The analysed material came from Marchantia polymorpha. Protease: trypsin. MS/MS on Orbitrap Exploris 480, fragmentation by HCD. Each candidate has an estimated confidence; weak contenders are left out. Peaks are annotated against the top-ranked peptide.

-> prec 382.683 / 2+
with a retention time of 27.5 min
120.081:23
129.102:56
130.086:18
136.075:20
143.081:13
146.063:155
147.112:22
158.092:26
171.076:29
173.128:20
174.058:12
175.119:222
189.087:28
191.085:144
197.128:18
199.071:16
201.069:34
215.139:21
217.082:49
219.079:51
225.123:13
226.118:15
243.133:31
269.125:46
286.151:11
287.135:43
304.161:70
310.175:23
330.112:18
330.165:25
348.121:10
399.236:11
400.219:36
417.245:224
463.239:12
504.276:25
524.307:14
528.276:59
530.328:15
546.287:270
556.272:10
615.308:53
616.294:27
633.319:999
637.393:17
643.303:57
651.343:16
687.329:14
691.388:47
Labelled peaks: 129.10 y1-H2O | 130.09 y1-NH3 | 147.11 y1 | 189.09 int SE-CO | 191.09 a2 | 199.07 int SE-H2O | 201.07 b2-H2O | 217.08 int SE | 219.08 b2 | 330.11 b3-H2O | 348.12 b3 | 399.24 y4-H2O | 400.22 y4-NH3 | 417.25 y4 | 528.28 y5-H2O | 546.29 y5 | 615.31 y6-H2O | 616.29 y6-NH3 | 633.32 y6
Potential peptides:
- MSEAQAK (0.95)
Modifications: none | Calculated monoisotopic mass: 763.3534 Da | Explained intensity: 67% | Bonds covered: 4 of 6 | Protein match: Small VCP/p97-interacting protein (MARPO_0040s0100, A0A2R6X2U9) | Location: 22-28 | Residues whose order the peaks leave open: A4-A6